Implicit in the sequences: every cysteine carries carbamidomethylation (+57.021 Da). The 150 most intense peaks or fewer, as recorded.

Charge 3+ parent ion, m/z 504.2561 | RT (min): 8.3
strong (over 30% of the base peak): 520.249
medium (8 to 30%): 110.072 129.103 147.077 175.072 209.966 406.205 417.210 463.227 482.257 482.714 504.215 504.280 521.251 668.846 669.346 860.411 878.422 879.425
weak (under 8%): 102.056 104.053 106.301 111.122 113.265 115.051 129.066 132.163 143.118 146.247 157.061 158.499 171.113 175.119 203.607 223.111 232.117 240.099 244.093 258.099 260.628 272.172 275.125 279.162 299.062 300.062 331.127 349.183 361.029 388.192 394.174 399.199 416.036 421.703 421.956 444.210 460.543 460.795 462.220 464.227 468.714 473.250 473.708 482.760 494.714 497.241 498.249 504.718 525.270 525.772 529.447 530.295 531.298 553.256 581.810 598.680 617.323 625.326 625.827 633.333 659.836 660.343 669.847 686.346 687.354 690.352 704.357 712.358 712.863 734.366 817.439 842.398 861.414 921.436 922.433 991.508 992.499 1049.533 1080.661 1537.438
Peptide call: SSSSIKGSSGLGGGSSR
Estimated probability: 99%
Formula: C58H103N21O26
Precursor error: +5.4 ppm
Protein: Keratin, type I cytoskeletal 17 (KRT17, Q04695)
Protein's organism: Homo sapiens
Order taken from the database: G7-S8
Fragment assignments:
mz,ion
175.119,y1
349.183,y3
406.205,y4
203.607,y4^2+
463.227,y5
232.117,y5^2+
520.249,y6
260.628,y6^2+
633.333,y7
690.352,y8
921.436,y11
1049.533,y12
525.270,y12^2+
581.810,y13^2+
625.326,y14^2+
668.846,y15^2+
712.358,y16^2+
175.072,b2
462.220,b5
734.366,b8
878.422,b10
991.508,b11
388.192,y4-18
223.111,y5-18^2+
659.836,y15-18^2+
157.061,b2-18
244.093,b3-18
331.127,b4-18
444.210,b5-18
860.411,b10-18
147.077,a2
498.249,prec-18^3+
115.051,int GG
143.118,int GL-28
171.113,int GL
464.227,y5 13C
521.251,y6 13C
525.772,y12^2+ 13C
625.827,y14^2+ 13C
660.343,y15-18^2+ 13C
669.346,y15^2+ 13C
669.847,y15^2+ 13C2
712.863,y16^2+ 13C
861.414,b10-18 13C
879.425,b10 13C
922.433,y11 13C

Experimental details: The biological source of the sample is Homo sapiens. The sample: strain: U2OS; material: cells; method: Q Exactive HF; fraction: F5. MS/MS fragmentation: HCD.